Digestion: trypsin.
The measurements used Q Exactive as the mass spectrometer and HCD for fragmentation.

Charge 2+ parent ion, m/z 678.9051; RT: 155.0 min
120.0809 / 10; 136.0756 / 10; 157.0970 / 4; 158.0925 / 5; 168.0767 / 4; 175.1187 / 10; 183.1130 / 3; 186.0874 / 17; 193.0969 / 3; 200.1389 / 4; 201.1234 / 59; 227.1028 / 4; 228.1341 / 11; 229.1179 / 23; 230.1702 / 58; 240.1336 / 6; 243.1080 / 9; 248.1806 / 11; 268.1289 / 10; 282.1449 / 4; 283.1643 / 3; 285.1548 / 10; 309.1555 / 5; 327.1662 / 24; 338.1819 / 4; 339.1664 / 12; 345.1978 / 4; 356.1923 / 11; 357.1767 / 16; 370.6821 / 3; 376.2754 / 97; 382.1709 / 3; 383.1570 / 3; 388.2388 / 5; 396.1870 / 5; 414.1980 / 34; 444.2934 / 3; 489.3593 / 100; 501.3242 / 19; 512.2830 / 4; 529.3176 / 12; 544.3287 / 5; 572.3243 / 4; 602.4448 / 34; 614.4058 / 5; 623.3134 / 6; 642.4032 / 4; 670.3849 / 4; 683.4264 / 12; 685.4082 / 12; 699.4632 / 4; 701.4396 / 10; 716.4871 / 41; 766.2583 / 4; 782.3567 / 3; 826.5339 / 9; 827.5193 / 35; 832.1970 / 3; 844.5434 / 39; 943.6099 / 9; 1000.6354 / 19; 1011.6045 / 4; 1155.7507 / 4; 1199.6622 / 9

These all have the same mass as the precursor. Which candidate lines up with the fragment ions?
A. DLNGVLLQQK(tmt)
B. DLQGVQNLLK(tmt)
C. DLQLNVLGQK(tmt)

Answer: B
Matching b and y ions: 2 for A, 10 for B and 4 for C.

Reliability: near certain, 99%
Fragment annotation: int. GV = 157.0970, int. QG-CO = 158.0925, int. QG = 186.0874, int. VQ-CO = 200.1389, a2 = 201.1234, int. VQ = 228.1341, b2 = 229.1179, intact tag = 230.1702, int. QN = 243.1080, int. QGV = 285.1548, b3-H2O = 339.1664, int. QNL = 356.1923, b3 = 357.1767, y1 = 376.2754, b4-H2O = 396.1870, b4 = 414.1980, y2 = 489.3593, y3 = 602.4448, b6-H2O = 623.3134, y4-NH3 = 699.4632, y4 = 716.4871, y5-NH3 = 827.5193, y5 = 844.5434, y6 = 943.6099, y7 = 1000.6354